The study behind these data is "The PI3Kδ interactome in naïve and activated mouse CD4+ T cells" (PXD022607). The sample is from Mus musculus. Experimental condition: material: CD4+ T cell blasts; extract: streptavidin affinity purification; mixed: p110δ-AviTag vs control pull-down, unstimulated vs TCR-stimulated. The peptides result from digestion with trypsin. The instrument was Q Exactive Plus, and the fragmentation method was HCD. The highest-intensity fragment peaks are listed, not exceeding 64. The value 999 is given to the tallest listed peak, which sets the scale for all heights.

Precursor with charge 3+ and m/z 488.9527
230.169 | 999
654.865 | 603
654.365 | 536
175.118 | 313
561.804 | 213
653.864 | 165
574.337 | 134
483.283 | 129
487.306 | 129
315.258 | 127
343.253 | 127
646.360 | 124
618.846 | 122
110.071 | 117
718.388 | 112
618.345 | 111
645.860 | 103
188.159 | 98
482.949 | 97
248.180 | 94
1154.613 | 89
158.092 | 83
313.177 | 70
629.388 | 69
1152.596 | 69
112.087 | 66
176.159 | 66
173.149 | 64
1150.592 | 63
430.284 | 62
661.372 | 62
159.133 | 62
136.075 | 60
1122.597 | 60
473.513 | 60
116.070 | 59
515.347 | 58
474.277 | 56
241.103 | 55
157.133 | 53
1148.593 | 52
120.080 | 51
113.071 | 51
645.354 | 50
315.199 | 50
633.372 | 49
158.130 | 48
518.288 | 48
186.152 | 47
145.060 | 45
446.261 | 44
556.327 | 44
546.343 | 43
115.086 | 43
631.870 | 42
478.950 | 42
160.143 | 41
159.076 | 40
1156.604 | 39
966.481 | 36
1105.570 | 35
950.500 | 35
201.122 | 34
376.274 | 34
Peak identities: y1 at 175.118 | y6++ at 446.261 | y8++ at 518.288 | y9 at 1122.597 | y9++ at 561.804 | b1 at 343.253 | b2 at 430.284 | b3 at 487.306 | b4 at 574.337 | b5 at 661.372 | b6 at 718.388 | y1-NH3 at 158.092 | y2-NH3 at 515.347 | y3-NH3 at 629.388 | y3-NH3++ at 315.199 | y9-NH3 at 1105.570 | b4-H2O at 556.327 | a1 at 315.258 | a4 at 546.343 | a5 at 633.372 | precursor-H2O+++ at 482.949 | precursor-NH3+++ at 483.283 | R-NH3 immonium at 112.087 | intact tag at 230.169
Ranked matches: {"(+229.16)-LSGSSGTNK(+229.16)R": "99%"}
Formula: C55[13C]8H111N17[15N]2O20
Mass error: -6.8 ppm
Share of listed intensity explained: 46%
Bond coverage: 7 of 9
Protein match: SPT3, SAGA and STAGA complex component (Supt3, B0QZW4)
Residues: 117-126
Protein's organism: Mus musculus
Observed mass: 1463.836 Da
Residues the ladder does not order: T7-K9